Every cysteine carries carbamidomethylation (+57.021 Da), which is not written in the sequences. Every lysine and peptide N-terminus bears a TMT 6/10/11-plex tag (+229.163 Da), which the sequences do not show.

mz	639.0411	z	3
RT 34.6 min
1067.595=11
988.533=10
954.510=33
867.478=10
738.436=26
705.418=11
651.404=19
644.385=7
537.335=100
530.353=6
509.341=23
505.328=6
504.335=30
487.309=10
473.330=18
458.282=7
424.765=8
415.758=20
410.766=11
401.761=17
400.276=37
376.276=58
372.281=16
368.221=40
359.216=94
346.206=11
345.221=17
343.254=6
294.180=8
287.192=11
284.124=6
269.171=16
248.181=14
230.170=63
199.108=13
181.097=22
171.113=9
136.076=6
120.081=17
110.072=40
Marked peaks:
376.276  y1 +K
504.335  y2 +Q
651.404  y3 +F
738.436  y4 +S
867.478  y5 +E
954.510  y6 +S
1067.595  y7 +I
287.192  b1 +G
400.276  b2 +I
537.335  b3 +H
269.171  b3++
368.221  b5++ +PT
424.765  b6++ +I
487.309  y2-NH3
359.216  b5-H2O++
415.758  b6-H2O++
372.281  a2
509.341  a3
171.113  PT-CO internal
181.097  PT-H2O internal
199.108  PT internal
110.072  imm(H)
120.081  imm(F)
230.170  intact tag
Candidate: GIHPTIISESFQK (prob. 99%)
Elemental formula: C82[13C]8H145N19[15N]2O24
Error: +1.8 ppm
Bonds covered: 11 of 12
Taxon: Homo sapiens
Measured neutral mass: 1914.101 Da

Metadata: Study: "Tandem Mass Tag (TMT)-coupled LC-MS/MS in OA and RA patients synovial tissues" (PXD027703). Derived from Homo sapiens. Conditions of this sample: run type: fraction series; material: synovial tissue; mixed groups: rheumatoid arthritis pools and osteoarthritis pools; extract: high pH reversed-phase peptide fraction. Proteins were proteolysed with trypsin. The spectra come from Q Exactive, and fragmentation was by HCD.